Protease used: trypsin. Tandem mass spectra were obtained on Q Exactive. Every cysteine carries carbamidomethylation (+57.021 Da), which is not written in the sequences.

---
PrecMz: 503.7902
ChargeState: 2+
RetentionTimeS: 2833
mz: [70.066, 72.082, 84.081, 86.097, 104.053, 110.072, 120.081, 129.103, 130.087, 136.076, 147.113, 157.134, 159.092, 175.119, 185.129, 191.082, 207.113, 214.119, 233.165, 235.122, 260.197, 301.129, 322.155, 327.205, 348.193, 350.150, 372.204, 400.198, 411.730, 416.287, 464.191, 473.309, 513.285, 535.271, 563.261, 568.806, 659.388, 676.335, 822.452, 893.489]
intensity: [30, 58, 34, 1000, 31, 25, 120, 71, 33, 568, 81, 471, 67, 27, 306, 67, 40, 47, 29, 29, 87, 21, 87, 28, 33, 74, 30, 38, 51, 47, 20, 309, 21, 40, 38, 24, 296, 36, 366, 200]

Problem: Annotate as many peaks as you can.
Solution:
- 147.113: y_1
- 260.197: y_2
- 416.287: y_4
- 473.309: y_5
- 659.388: y_6
- 822.452: y_7
- 411.730: y_7++
- 893.489: y_8
- 185.129: b_2
- 348.193: b_3
- 129.103: y_1-H2O
- 130.087: y_1-NH3
- 157.134: a_2
- 214.119: internal GGV
- 301.129: internal WGG
- 322.155: internal YW-CO
- 327.205: internal GGVL
- 350.150: internal YW
- 400.198: internal WGGV
- 464.191: internal YWGG
- 72.082: imm. V
- 84.081: imm. K-NH3
- 86.097: imm. L/I
- 136.076: imm. Y
- 159.092: imm. W

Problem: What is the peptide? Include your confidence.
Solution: {"LAYWGGVLK": 0.99}